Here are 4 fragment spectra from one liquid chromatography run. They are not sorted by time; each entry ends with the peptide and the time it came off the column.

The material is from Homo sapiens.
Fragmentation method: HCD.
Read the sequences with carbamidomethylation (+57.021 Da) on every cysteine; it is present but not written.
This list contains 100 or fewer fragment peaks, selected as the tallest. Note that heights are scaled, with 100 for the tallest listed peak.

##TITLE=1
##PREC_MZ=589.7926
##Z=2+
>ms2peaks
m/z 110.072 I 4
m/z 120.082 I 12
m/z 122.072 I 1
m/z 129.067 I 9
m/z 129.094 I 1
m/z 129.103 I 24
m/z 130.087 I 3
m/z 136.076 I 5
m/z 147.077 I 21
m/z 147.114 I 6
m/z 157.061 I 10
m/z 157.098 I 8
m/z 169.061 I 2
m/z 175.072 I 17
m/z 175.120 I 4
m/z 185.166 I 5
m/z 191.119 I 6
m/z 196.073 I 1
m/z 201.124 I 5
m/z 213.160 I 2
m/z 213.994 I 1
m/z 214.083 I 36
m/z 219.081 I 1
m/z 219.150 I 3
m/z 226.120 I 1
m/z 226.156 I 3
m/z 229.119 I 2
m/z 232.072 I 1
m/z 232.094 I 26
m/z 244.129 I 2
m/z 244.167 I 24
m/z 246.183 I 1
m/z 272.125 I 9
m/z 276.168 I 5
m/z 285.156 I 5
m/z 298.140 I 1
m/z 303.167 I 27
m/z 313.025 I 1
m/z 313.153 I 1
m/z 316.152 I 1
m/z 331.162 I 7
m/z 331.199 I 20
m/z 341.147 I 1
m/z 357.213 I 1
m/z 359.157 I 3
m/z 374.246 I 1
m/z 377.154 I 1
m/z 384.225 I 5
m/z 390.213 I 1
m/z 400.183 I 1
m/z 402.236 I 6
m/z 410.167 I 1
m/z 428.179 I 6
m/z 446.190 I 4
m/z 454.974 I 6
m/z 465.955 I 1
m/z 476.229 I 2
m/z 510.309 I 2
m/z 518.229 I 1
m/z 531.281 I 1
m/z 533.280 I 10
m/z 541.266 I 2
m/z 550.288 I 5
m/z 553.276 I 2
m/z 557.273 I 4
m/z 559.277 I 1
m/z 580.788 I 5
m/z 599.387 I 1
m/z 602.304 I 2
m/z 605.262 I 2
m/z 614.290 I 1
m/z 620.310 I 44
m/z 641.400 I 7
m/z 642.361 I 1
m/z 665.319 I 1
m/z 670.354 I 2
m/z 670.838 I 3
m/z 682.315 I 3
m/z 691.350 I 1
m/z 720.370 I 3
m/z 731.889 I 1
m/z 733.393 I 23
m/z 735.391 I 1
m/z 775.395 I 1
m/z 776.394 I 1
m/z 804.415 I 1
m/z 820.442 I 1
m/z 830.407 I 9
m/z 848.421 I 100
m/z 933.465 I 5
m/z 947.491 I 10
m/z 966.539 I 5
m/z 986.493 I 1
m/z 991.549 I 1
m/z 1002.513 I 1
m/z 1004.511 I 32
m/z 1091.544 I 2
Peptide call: SSGVDLSMASPK (prob. 99%)
Assigned peaks: y(1)-H2O = 129.103, y(1)-NH3 = 130.087, a(2) = 147.077, y(1) = 147.114, b(2)-H2O = 157.061, internal-GV = 157.098, b(2) = 175.072, internal-LS = 201.124, b(3)-H2O = 214.083, internal-SM = 219.081, internal-SGV-H2O = 226.120, y(2)-H2O = 226.156, internal-DL = 229.119, b(3) = 232.094, internal-SGV = 244.129, y(2) = 244.167, internal-GVD = 272.125, internal-DLS-H2O = 298.140, a(4) = 303.167, b(4)-H2O = 313.153, internal-DLS = 316.152, b(4) = 331.162, y(3) = 331.199, internal-SGVD = 359.157, y(4)-H2O = 384.225, y(4) = 402.236, b(5)-H2O = 428.179, b(5) = 446.190, a(6) = 531.281, y(5) = 533.280, b(6)-H2O = 541.266, b(6) = 559.277, p-H2O^2+ = 580.788, y(6)-H2O = 602.304, y(6) = 620.310, y(7) = 733.393, y(8)-H2O = 830.407, y(8) = 848.421, y(9) = 947.491, y(10)-H2O = 986.493, y(10) = 1004.511, y(11) = 1091.544
Retention time: 34.4 min

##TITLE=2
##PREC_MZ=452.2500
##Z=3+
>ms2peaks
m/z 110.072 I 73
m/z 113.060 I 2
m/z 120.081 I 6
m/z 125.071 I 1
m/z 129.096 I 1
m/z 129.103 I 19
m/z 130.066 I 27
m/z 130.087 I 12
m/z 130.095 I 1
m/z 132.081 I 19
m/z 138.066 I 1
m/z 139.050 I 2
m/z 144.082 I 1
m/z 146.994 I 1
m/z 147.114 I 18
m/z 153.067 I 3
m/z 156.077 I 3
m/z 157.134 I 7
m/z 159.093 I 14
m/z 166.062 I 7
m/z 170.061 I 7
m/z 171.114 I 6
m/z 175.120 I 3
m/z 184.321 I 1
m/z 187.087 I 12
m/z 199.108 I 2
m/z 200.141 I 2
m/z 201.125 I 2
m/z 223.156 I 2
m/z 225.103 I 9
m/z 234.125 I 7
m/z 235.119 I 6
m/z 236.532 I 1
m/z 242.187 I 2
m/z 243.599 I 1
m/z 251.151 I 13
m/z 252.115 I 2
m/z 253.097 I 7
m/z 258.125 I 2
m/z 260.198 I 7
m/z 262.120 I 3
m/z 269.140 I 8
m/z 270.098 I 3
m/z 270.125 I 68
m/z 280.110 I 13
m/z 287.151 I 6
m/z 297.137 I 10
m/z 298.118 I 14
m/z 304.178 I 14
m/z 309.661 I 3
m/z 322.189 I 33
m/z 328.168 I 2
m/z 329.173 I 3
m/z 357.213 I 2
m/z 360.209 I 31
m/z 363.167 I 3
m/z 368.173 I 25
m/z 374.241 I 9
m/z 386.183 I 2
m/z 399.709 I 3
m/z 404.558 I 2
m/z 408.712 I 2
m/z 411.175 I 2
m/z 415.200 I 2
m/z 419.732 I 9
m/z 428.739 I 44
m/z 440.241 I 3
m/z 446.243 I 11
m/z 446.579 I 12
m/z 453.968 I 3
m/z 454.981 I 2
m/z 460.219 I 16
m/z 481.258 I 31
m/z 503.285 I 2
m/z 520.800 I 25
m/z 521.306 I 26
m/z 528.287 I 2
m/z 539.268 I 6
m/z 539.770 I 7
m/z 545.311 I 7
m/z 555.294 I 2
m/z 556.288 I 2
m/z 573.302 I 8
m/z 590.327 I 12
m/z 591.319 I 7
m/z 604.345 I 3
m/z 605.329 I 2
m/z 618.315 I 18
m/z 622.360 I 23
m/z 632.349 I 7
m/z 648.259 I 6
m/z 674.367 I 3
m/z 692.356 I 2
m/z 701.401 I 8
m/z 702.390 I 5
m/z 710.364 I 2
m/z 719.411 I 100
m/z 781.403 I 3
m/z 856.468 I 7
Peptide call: QWAIHPTFNLK (prob. 99%)
Assigned peaks: imm(H) = 110.072, imm(F) = 120.081, y(1)-H2O = 129.103, y(1)-NH3 = 130.087, y(1) = 147.114, imm(W) = 159.093, internal-PT-CO = 171.114, internal-PT = 199.108, internal-IH-CO = 223.156, internal-FN-CO = 234.125, internal-HP = 235.119, y(2)-H2O = 242.187, internal-IH = 251.151, internal-WA = 258.125, y(2) = 260.198, internal-FN = 262.120, a(2) = 287.151, b(2)-H2O = 297.137, b(2)-NH3 = 298.118, b(5)-H2O^2+ = 309.661, internal-AIH = 322.189, y(3)-NH3 = 357.213, y(6)^2+ = 360.209, internal-TFN = 363.167, b(3)-H2O = 368.173, y(3) = 374.241, b(3) = 386.183, b(7)-H2O^2+ = 408.712, y(7)-H2O^2+ = 419.732, y(7)^2+ = 428.739, p-H2O^3+ = 446.243, p-H2O^3+ iso1 = 446.579, internal-PTFN = 460.219, b(4)-H2O = 481.258, y(9)^2+ = 520.800, y(4) = 521.306, b(9)-H2O^2+ = 539.268, b(9)-H2O^2+ iso1 = 539.770, internal-PTFNL = 573.302, y(5)-H2O = 604.345, y(5)-NH3 = 605.329, b(5)-H2O = 618.315, y(5) = 622.360, y(6)-H2O = 701.401, y(6)-NH3 = 702.390, y(6) = 719.411, y(7) = 856.468
Retention time: 48.3 min

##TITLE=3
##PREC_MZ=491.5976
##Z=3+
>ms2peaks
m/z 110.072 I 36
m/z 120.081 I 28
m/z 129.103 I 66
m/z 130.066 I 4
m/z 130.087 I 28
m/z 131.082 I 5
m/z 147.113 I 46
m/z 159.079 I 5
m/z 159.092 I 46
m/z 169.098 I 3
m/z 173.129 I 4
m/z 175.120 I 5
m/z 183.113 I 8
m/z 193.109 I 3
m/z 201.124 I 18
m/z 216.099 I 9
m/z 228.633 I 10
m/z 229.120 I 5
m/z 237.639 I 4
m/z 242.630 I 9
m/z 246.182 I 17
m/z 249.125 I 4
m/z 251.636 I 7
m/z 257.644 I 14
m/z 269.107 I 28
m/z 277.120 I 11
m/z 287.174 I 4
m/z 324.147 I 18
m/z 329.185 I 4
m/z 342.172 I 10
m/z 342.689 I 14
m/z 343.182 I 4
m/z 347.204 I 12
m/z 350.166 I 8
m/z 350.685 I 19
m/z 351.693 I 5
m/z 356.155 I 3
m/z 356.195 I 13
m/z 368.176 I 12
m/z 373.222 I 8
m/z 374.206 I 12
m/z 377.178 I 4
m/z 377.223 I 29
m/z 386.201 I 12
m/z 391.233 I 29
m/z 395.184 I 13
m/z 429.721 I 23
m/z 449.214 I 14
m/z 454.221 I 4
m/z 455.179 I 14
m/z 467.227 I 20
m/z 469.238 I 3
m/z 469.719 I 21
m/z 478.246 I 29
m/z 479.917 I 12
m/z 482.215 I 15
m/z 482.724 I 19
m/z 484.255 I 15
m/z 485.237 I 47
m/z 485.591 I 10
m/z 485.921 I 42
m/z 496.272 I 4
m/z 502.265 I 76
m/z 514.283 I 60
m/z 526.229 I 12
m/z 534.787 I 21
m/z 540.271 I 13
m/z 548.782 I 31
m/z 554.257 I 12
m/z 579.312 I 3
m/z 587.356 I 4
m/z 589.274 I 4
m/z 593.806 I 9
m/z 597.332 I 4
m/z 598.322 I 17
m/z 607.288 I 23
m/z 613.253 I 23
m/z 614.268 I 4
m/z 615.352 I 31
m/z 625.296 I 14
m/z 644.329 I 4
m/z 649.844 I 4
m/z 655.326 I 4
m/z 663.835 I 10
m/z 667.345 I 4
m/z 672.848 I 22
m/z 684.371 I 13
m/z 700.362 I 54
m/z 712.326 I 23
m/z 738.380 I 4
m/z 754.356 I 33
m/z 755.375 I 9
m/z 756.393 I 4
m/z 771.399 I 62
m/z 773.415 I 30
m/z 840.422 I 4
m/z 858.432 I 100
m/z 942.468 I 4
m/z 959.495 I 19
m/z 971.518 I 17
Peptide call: KGTSQLSAWHMVK (prob. 99%)
Assigned peaks: imm(H) = 110.072, y(1)-H2O = 129.103, y(1)-NH3 = 130.087, y(1) = 147.113, imm(W) = 159.092, b(2)-NH3 = 169.098, internal-LS-CO = 173.129, internal-LS-H2O = 183.113, internal-LS = 201.124, internal-SQ = 216.099, b(5)-H2O^2+ = 242.630, y(2) = 246.182, b(5)^2+ = 251.636, y(4)^2+ = 257.644, internal-HM = 269.107, b(3) = 287.174, internal-WH = 324.147, internal-SQL = 329.185, y(5)-NH3^2+ = 342.172, b(7)-H2O^2+ = 342.689, b(7)-NH3^2+ = 343.182, y(5)^2+ = 350.685, b(7)^2+ = 351.693, b(4)-H2O = 356.195, internal-HMV = 368.176, b(4) = 374.206, y(3) = 377.223, y(6)^2+ = 386.201, internal-AWH = 395.184, y(7)^2+ = 429.721, internal-SAWH = 482.215, b(5)-H2O = 484.255, b(5)-NH3 = 485.237, p-H2O^3+ = 485.591, p-NH3^3+ = 485.921, y(4)-H2O = 496.272, b(5) = 502.265, y(4) = 514.283, internal-AWHM = 526.229, b(10)-NH3^2+ = 540.271, b(10)^2+ = 548.782, internal-WHMV = 554.257, a(6) = 587.356, y(10)^2+ = 593.806, b(6)-H2O = 597.332, b(6)-NH3 = 598.322, b(6) = 615.352, y(11)^2+ = 644.329, b(12)-NH3^2+ = 655.326, b(12)^2+ = 663.835, y(12)^2+ = 672.848, b(7)-H2O = 684.371, y(5) = 700.362, b(8)-NH3 = 756.393, y(6) = 771.399, b(8) = 773.415, y(7)-H2O = 840.422, y(7) = 858.432, b(9)-NH3 = 942.468, b(9) = 959.495, y(8) = 971.518
Retention time: 35.3 min

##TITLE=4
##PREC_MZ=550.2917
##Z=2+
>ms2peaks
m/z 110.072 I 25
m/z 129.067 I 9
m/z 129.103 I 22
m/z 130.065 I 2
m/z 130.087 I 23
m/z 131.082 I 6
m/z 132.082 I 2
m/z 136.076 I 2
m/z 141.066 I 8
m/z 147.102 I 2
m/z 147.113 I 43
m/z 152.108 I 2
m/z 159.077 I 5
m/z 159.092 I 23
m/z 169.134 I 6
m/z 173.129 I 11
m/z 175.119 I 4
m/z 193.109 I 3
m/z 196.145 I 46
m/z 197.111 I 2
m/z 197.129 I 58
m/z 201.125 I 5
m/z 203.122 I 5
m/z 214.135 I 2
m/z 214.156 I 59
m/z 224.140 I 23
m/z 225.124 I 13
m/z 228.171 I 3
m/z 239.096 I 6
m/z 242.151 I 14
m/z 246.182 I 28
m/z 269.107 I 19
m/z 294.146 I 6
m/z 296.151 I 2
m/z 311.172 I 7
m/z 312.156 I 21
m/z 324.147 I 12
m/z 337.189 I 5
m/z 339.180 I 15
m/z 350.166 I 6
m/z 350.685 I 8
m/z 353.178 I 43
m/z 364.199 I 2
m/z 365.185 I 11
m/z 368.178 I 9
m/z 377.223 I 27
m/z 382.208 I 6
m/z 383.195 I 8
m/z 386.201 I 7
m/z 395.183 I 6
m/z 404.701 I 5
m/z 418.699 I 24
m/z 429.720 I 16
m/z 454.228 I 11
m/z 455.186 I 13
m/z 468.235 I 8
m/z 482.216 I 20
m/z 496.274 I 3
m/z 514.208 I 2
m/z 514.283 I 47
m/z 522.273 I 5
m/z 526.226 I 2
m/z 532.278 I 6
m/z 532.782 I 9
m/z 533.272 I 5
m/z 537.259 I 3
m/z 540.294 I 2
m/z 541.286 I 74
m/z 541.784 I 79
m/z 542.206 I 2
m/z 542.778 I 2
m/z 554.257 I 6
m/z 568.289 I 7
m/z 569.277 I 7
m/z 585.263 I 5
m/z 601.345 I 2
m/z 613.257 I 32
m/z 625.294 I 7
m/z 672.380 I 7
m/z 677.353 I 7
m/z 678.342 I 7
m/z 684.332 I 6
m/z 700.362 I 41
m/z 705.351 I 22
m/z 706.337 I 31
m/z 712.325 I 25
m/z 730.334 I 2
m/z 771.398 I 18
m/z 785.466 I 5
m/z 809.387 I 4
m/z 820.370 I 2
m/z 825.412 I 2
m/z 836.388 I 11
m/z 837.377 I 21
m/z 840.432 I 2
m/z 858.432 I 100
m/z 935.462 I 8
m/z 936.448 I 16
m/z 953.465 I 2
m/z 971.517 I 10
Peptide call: QLSAWHMVK (prob. 99%)
Assigned peaks: imm(H) = 110.072, y(1)-H2O = 129.103, y(1)-NH3 = 130.087, internal-SA-CO = 131.082, internal-SA-H2O = 141.066, y(1) = 147.113, internal-SA = 159.077, imm(W) = 159.092, internal-LS-CO = 173.129, internal-LS = 201.125, a(2) = 214.156, b(2)-H2O = 224.140, b(2)-NH3 = 225.124, y(2)-H2O = 228.171, b(2) = 242.151, y(2) = 246.182, internal-HM = 269.107, internal-WH-CO = 296.151, b(3)-H2O = 311.172, b(3)-NH3 = 312.156, internal-WH = 324.147, y(5)^2+ = 350.685, b(6)-H2O^2+ = 353.178, internal-HMV = 368.178, y(3) = 377.223, b(4)-H2O = 382.208, b(4)-NH3 = 383.195, y(6)^2+ = 386.201, internal-AWH = 395.183, b(7)-H2O^2+ = 418.699, y(7)^2+ = 429.720, internal-WHM = 455.186, b(8)-H2O^2+ = 468.235, internal-SAWH = 482.216, y(4)-H2O = 496.274, y(4) = 514.283, internal-AWHM = 526.226, p-H2O^2+ = 541.286, p-NH3^2+ = 541.784, internal-WHMV = 554.257, b(5)-H2O = 568.289, b(5)-NH3 = 569.277, y(5) = 700.362, b(6)-H2O = 705.351, b(6)-NH3 = 706.337, y(6) = 771.398, b(7)-H2O = 836.388, b(7)-NH3 = 837.377, y(7) = 858.432, b(8)-H2O = 935.462, b(8)-NH3 = 936.448, b(8) = 953.465, y(8) = 971.517
Retention time: 38.2 min